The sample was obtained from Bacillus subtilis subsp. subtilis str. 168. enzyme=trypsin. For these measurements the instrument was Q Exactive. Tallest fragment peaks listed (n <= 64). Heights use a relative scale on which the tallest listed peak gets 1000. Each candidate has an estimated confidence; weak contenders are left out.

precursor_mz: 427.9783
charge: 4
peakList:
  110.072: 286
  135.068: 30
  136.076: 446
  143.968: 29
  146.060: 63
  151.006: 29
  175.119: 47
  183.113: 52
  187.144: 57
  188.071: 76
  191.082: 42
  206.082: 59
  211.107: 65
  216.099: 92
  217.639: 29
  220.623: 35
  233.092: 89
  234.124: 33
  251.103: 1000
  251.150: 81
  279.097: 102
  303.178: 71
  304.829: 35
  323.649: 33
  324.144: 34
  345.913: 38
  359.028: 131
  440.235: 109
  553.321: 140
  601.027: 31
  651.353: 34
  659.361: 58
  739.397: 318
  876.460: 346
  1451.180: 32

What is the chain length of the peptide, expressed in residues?
It has 13 residues.

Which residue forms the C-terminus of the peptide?
R, arginine.

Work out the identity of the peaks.
175.12 = y1 +R, 303.18 = y2 +Q, 440.24 = y3 +H, 220.62 = y3²⁺, 553.32 = y4 +I, 739.40 = y5 +W, 876.46 = y6 +H, 659.36 = y10²⁺, 279.10 = b2 +DY, 251.10 = a2, 216.10 = NT internal, 251.15 = LH internal, 324.14 = HW internal, 110.07 = immonium H, 136.08 = immonium Y

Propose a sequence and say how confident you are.
DYLNTLLHWIHQR
Conf.: confident
Also possible: none close